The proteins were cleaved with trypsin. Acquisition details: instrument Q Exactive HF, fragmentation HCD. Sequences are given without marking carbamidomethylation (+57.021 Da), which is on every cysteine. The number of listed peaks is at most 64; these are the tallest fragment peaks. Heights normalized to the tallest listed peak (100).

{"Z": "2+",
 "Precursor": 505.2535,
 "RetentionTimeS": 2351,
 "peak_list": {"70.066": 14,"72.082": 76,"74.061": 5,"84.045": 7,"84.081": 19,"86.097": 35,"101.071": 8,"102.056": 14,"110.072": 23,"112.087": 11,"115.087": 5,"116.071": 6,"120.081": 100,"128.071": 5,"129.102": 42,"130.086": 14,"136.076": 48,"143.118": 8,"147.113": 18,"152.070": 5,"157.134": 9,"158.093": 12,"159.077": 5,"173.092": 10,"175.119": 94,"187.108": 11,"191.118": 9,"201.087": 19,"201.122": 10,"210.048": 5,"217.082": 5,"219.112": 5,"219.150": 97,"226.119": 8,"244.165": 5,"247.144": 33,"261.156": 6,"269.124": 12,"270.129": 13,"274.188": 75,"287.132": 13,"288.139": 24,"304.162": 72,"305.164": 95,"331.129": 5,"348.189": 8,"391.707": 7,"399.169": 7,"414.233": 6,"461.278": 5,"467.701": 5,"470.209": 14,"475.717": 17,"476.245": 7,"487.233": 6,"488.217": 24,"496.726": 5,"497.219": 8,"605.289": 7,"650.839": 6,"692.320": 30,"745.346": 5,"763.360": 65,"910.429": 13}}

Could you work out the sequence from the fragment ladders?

The precursor's neutral mass is 1008.492 Da, given m/z 505.2535 and charge 2+.

y series | from C-terminus | start H2O + H+ (19.018):
y1 175.119: +156.101 = R
y2 274.188: +99.069 = V
y4 476.245: +202.057 = a gap, perhaps D + S
y5 605.289: +129.044 = E
y6 692.320: +87.031 = S
y7 763.360: +71.040 = A
y8 910.429: +147.069 = F
From the last y ion up to MH+: 99.07 = V

What the steps support is VFASE[202.057]VR; they leave the rest open.

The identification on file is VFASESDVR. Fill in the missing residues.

The gap of 202.057 is SD, calculated 202.059.
The whole peptide comes to 1008.488 Da, against 1008.492 measured.

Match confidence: 99%
Explained peaks: 72.08: immonium V | 84.05: immonium E-H2O | 102.06: immonium E | 112.09: immonium R-NH3 | 120.08: immonium F | 158.09: y1-NH3 | 159.08: internal-AS | 175.12: y1 | 191.12: internal-FA-CO | 217.08: internal-SE | 219.11: internal-FA | 219.15: a2 | 247.14: b2 | 274.19: y2 | 476.25: y4 | 605.29: y5 | 692.32: y6 | 745.35: y7-H2O | 763.36: y7 | 910.43: y8